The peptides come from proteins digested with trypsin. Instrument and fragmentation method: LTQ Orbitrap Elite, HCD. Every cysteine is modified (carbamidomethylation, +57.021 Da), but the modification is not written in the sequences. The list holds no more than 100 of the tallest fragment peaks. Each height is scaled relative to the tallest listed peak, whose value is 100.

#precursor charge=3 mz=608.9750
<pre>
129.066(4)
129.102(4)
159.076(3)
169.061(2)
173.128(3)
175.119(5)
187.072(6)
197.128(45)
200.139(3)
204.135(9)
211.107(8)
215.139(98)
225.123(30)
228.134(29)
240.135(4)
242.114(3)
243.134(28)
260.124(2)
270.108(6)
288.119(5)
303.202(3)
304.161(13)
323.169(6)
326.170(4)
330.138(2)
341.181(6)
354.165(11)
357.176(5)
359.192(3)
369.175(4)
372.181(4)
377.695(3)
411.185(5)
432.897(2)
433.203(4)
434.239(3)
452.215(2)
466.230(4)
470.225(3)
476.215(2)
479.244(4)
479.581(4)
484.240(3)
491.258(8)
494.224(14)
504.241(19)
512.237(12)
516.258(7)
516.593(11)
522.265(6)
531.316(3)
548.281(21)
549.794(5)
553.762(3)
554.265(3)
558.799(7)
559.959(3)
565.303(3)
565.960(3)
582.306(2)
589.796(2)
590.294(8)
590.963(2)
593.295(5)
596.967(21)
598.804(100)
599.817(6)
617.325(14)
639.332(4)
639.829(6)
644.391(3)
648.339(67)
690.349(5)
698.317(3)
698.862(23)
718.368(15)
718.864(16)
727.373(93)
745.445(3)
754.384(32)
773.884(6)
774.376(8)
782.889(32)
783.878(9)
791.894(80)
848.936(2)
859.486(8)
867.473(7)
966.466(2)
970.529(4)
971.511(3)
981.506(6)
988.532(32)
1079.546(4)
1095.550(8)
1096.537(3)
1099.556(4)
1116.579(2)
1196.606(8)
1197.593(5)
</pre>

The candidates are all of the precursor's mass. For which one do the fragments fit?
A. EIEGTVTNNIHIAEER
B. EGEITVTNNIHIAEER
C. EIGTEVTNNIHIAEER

A, sequence EIEGTVTNNIHIAEER. b and y ion matches: 21 for A, 18 for B and 18 for C.

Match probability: 0.99
Ion assignments: 175.12 [y1]; 304.16 [y2]; 433.20 [y3]; 504.24 [y4]; 617.33 [y5]; 754.38 [y6]; 377.70 [y6²⁺]; 867.47 [y7]; 434.24 [y7²⁺]; 981.51 [y8]; 491.26 [y8²⁺]; 1095.55 [y9]; 548.28 [y9²⁺]; 1196.61 [y10]; 598.80 [y10²⁺]; 648.34 [y11²⁺]; 698.86 [y12²⁺]; 727.37 [y13²⁺]; 791.89 [y14²⁺]; 565.96 [y15³⁺]; 243.13 [b2]; 372.18 [b3]; 589.80 [y10-H2O²⁺]; 590.29 [y10-NH3²⁺]; 639.33 [y11-H2O²⁺]; 639.83 [y11-NH3²⁺]; 690.35 [y12-NH3²⁺]; 718.37 [y13-H2O²⁺]; 718.86 [y13-NH3²⁺]; 782.89 [y14-H2O²⁺]; 225.12 [b2-H2O]; 354.17 [b3-H2O]; 411.19 [b4-H2O]; 512.24 [b5-H2O]; 215.14 [a2]; 159.08 [internal-GT]; 169.06 [internal-EG-H2O]; 187.07 [internal-EG]; 270.11 [internal-EGT-H2O]; 288.12 [internal-EGT]; 330.14 [internal-TNN]; 359.19 [internal-GTVT]
Probable second peptide in the scan: VQENTIDLVGK, 2+, precursor 608.33. Ions: 204.14 [y2]; 228.13 [b2]; 303.20 [y3]; 357.18 [b3]; 531.32 [y5]; 745.45 [y7]; 859.49 [y8]; 988.53 [y9]